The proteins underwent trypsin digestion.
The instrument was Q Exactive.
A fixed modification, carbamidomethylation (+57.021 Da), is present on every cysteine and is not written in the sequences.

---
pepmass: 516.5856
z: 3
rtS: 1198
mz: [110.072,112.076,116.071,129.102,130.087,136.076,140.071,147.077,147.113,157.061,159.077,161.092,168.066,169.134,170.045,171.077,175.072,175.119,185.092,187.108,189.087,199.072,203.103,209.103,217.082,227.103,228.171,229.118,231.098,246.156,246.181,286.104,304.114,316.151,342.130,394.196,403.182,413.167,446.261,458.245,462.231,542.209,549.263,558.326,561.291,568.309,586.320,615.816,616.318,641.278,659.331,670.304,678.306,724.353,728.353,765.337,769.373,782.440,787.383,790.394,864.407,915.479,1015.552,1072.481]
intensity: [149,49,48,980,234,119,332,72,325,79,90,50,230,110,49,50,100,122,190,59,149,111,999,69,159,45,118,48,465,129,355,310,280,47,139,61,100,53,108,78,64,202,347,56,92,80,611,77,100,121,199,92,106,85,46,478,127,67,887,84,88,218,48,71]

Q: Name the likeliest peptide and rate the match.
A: TESSEVKPEDAEVK
Assignment confidence: confident

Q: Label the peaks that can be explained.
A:
* 129.102 = y1-H2O
* 130.087 = y1-NH3
* 147.113 = y1
* 203.103 = a2
* 228.171 = y2-H2O
* 231.098 = b2
* 246.181 = y2
* 286.104 = internal-ESS-H2O
* 304.114 = internal-ESS
* 316.151 = internal-SEV
* 342.130 = internal-PED
* 394.196 = y7²⁺
* 403.182 = internal-SSEV
* 413.167 = internal-PEDA
* 446.261 = y4
* 458.245 = y8²⁺
* 542.209 = internal-PEDAE
* 561.291 = y5
* 615.816 = y11²⁺
* 616.318 = y11²⁺+i
* 641.278 = internal-PEDAEV
* 659.331 = y12²⁺
* 769.373 = y7-H2O
* 787.383 = y7
* 915.479 = y8

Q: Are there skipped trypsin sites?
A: No missed cleavages.